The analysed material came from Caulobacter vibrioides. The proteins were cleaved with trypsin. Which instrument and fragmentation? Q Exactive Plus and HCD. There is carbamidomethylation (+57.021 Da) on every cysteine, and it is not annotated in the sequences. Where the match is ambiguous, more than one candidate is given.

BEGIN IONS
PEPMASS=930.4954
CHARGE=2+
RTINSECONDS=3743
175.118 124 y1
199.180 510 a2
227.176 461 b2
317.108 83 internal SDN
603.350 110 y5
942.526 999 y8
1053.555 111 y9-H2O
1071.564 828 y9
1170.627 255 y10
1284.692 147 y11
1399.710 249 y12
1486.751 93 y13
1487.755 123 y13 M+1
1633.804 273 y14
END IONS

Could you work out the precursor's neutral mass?
With 1.00728 as the proton mass, (m/z − 1.00728) × 2 = 1858.976 Da.

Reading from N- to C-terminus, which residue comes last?
R = arginine.

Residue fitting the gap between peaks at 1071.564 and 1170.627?
The step is 99.063; valine (V) has residue mass 99.068 and matches it.

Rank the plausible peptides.
LIFSDNVEPLEEISVR 0.99

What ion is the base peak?
At m/z 942.526: y8, corresponding to the last 8 residues (PLEEISVR), charge 1+.

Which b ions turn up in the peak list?
b2.

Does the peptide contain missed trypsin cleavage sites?
No missed cleavages.